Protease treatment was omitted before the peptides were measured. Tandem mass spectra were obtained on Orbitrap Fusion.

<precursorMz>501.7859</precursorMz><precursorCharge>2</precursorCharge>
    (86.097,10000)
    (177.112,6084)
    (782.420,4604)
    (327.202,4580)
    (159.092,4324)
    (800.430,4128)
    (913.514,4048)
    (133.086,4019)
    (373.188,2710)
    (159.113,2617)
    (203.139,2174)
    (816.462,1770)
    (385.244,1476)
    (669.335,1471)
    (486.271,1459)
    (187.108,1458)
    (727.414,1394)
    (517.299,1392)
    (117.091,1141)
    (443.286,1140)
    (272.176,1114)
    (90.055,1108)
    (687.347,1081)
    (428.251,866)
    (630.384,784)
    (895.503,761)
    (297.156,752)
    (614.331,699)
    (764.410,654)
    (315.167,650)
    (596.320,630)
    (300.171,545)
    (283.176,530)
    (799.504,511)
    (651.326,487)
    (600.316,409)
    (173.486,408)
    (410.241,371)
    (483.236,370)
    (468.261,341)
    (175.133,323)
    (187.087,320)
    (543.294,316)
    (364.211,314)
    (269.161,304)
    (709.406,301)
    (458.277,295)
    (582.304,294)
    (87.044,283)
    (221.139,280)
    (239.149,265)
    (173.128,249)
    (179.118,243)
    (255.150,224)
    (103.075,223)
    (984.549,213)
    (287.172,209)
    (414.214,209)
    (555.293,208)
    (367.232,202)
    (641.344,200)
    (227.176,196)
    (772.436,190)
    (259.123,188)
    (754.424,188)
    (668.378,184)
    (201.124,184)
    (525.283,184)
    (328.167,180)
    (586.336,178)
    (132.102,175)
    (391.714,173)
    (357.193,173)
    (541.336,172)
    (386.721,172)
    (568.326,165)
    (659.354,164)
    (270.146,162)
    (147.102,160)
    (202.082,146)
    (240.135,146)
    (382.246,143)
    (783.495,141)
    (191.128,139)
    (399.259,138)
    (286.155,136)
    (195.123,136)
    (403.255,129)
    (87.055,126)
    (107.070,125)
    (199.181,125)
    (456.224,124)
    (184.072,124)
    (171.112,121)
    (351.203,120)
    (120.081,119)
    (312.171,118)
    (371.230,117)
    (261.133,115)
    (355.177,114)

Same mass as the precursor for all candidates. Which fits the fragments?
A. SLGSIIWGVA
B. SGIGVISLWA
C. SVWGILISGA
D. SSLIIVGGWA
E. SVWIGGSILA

The answer is E.

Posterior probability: 0.99
Peaks accounted for: 86.10 [imm. L/I], 90.06 [y1], 159.09 [imm. W], 159.11 [a2], 171.11 [int(IG)], 173.13 [int(SI-CO)], 184.07 [int(GGS-H2O)], 187.11 [b2], 199.18 [int(IL-CO)], 201.12 [int(SI)], 202.08 [int(GGS)], 203.14 [y2], 227.18 [int(IL)], 272.18 [int(WI-CO)], 286.16 [int(VW)], 300.17 [int(WI)], 315.17 [int(IGGS)], 355.18 [b3-H2O], 357.19 [int(WIG)], 371.23 [int(GSIL)], 373.19 [b3], 385.24 [y4-H2O], 403.26 [y4], 414.21 [int(WIGG)], 458.28 [a4], 468.26 [b4-H2O], 486.27 [b4], 517.30 [y6], 525.28 [b5-H2O], 543.29 [b5], 582.30 [b6-H2O], 600.32 [b6], 630.38 [y7], 659.35 [a7], 669.34 [b7-H2O], 687.35 [b7], 772.44 [a8], 782.42 [b8-H2O], 800.43 [b8], 816.46 [y8], 895.50 [b9-H2O], 913.51 [b9]